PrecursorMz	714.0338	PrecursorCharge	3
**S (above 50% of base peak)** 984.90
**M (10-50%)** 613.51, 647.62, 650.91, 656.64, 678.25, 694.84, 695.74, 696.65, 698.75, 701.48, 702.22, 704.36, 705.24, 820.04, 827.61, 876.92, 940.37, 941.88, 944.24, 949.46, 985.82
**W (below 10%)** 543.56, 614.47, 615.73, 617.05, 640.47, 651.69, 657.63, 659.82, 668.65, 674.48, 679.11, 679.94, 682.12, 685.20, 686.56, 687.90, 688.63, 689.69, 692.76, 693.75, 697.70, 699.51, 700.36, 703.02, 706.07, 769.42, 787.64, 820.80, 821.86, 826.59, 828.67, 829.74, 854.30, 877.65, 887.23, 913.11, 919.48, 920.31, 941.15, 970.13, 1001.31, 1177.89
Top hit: TASELNAAILTSQSHEKDPK
Chance of being right: 0.90
PTMs: none; Precursor error: -0.6 ppm; Explained intensity: 25%; Protein match: CTLH domain-containing protein (SELMODRAFT_437992, D8QSL2); Organism: Selaginella moellendorffii
Fragment assignments:
820.04 y15²⁺
876.92 y16²⁺
984.90 y18²⁺
694.84 b14²⁺
827.61 b16²⁺
949.46 b18²⁺

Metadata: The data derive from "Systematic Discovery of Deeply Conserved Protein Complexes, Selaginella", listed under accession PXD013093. In terms of species, the sample is from Selaginella moellendorffii. Sample details: run type: fraction series; material: green tissue; extract: native protein extract, size exclusion chromatography; fraction: SEC fraction 23. Protease: trypsin. For these measurements the instrument was Orbitrap Fusion Lumos. Low-resolution MS/MS; allow 0.5 m/z on fragment masses.